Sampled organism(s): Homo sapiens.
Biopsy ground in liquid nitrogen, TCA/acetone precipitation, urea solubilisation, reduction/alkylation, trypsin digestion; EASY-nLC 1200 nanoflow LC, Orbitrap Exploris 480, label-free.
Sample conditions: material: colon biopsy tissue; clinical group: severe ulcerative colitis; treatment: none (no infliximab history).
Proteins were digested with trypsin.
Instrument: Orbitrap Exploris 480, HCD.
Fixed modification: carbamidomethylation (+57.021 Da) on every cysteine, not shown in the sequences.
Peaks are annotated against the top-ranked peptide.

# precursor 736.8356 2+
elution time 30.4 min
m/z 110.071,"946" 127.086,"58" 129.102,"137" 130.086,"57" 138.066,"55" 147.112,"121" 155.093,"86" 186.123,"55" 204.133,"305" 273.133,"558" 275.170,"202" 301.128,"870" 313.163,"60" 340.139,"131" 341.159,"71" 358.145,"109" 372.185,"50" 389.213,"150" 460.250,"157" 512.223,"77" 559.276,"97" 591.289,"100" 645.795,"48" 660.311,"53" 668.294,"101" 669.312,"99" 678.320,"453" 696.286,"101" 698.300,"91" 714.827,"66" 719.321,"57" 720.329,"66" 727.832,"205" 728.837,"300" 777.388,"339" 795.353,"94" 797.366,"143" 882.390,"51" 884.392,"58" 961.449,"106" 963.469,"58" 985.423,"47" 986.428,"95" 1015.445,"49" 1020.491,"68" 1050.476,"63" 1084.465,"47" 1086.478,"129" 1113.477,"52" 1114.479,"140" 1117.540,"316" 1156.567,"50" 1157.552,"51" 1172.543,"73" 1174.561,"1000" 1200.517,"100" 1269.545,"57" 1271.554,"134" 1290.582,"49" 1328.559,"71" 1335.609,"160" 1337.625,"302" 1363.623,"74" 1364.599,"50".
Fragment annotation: 110.071 imm. H, 301.128 b2, 273.133 a2, 204.133 y2, 727.832 precursor-H2O²⁺, 275.170 y3, 1335.609 y13, 460.250 y5, 389.213 y4, 129.102 y1-H2O, 340.139 b3-H2O, 147.112 y1, 358.145 b3, 961.449 y9, 696.286 b6-H2O, 591.289 y6, 795.353 b7-H2O, 512.223 b5, 1172.543 y12, 130.086 y1-NH3, 1269.545 b12, 186.123 y2-H2O, 660.311 y7, 882.390 b8, 372.185 y4-NH3, 1084.465 b10
Matches:
#1 HYGPGW(ox)VS(-h2o)MANAGK | 60%
#2 HYGP(ox)GWVS(-h2o)MANAGK | 30%
Taxon: Homo sapiens